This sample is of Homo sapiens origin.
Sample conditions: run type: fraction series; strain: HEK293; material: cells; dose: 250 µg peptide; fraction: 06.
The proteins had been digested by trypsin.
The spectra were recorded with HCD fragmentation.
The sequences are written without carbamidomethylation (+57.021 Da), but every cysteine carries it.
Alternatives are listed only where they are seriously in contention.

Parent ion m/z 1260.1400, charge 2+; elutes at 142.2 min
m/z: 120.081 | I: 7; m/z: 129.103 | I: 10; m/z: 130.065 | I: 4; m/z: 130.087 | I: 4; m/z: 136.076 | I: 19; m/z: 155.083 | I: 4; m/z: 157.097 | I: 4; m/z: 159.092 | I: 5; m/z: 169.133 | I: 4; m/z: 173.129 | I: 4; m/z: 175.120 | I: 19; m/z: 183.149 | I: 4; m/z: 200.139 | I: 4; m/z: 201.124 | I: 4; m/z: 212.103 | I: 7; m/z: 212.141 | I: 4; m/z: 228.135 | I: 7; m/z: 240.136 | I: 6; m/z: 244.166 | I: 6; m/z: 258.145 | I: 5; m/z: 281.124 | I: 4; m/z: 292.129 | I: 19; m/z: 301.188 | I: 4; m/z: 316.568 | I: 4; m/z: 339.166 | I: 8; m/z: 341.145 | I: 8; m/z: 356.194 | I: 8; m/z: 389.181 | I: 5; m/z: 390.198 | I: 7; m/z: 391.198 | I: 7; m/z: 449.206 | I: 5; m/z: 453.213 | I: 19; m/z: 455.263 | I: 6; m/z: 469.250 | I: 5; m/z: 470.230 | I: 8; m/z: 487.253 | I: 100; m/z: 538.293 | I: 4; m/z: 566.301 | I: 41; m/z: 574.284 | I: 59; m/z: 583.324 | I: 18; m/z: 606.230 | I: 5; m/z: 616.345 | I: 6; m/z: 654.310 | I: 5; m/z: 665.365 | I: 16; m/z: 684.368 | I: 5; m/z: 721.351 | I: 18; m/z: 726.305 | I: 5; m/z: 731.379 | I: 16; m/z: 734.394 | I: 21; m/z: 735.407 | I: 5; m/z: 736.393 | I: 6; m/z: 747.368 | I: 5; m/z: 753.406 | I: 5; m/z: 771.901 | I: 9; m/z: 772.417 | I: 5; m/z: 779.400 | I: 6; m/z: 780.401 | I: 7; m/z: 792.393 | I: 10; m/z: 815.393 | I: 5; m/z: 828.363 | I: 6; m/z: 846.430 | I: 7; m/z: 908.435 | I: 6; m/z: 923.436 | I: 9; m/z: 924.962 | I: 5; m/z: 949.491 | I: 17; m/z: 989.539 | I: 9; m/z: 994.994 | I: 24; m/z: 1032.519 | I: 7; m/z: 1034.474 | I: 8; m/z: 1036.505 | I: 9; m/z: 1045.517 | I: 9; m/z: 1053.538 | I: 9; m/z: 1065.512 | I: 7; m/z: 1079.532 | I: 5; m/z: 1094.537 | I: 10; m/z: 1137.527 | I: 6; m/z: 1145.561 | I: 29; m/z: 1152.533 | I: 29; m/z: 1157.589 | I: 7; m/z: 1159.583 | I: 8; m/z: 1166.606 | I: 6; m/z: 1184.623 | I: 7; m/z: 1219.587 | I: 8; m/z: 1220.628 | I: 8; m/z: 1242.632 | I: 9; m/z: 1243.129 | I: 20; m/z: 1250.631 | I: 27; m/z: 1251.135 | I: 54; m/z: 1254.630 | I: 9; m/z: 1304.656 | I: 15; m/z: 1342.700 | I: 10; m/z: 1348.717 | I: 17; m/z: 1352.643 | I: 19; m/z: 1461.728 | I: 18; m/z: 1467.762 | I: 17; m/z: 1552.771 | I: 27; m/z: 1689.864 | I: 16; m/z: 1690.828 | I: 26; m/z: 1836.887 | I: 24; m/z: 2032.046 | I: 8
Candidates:
1. QVQNLVFHSLTVTQMAFSPNEK at M+1, probability 90%
Modified residues: none | Elemental formula: C112H176N30O34S | Monoisotopic mass: 2517.2686 Da | Intensity explained: 55% | Bond coverage: 16 of 21 | Protein's organism: Homo sapiens | Precursor neutral mass: 2518.265 Da (M+1 peak)
What each peak is: 487.253 y4; 574.284 y5; 1251.135 prec-NH3++; 566.301 b5-NH3; 1152.533 y10; 1250.631 prec-H2O++; 1552.771 y14; 1836.887 y16; 734.394 b13++; 1352.643 y12; 453.213 b4-NH3; 721.351 y6; 583.324 b5; 949.491 b8-NH3; 1348.717 b12-H2O; 665.365 b6-NH3; 792.393 y7; 129.103 y1-H2O; 1053.538 b9; 1036.505 b9-NH3; 923.436 y8; 341.145 internal-PNE; 356.194 b3; 339.166 b3-NH3; 470.230 b4; 2032.046 b18; 1034.474 y9-NH3; 228.135 b2; 212.103 internal-PN; 120.081 F immonium; 390.198 y3; 455.263 internal-VQNL; 469.250 y4-H2O; 258.145 y2-H2O; 130.087 y1-NH3; 201.124 internal-SL; 173.129 internal-SL-CO; 200.139 a2